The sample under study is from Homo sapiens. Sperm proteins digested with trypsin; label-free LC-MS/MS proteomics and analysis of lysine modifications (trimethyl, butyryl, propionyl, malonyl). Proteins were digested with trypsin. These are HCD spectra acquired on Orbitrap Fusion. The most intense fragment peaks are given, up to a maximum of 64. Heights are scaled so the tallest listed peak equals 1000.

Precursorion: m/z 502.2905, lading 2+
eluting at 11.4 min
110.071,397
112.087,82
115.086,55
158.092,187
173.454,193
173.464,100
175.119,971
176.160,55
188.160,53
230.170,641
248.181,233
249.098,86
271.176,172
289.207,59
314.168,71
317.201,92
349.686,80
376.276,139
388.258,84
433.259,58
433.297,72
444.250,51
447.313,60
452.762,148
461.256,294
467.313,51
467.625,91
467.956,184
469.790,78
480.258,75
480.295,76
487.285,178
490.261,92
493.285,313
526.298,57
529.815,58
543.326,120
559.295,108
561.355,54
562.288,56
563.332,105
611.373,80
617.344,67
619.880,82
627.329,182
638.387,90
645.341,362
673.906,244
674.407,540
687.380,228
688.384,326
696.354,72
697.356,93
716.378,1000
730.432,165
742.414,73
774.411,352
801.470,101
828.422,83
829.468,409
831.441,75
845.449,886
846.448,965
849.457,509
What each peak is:
mz,ion
175.119,y1 +R
543.326,y5
687.380,y7 +GS
317.201,b1 +[TMT6plex]-S
461.256,b3 +GS
645.341,b5 +PS
716.378,b6 +A
829.468,b7 +L
158.092,y1-17
271.176,y2-17
526.298,y5-17
627.329,b5-18
289.207,a1
433.259,a3
617.344,a5
688.384,a6
801.470,a7
493.285,p-18^2
112.087,imm(R-17)
230.170,tag ion
Suggested sequence: [TMT6plex]-SGSPSALR
Probability: 0.90
Mods: a TMT 6/10/11-plex tag on the N-terminus; Error: +0.3 ppm; Backbone bonds with an ion: 5 of 7; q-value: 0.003; Protein: Retinoic acid receptor responder protein 1 (RARRES1, P49788); Position in protein: 74-81; Organism: Homo sapiens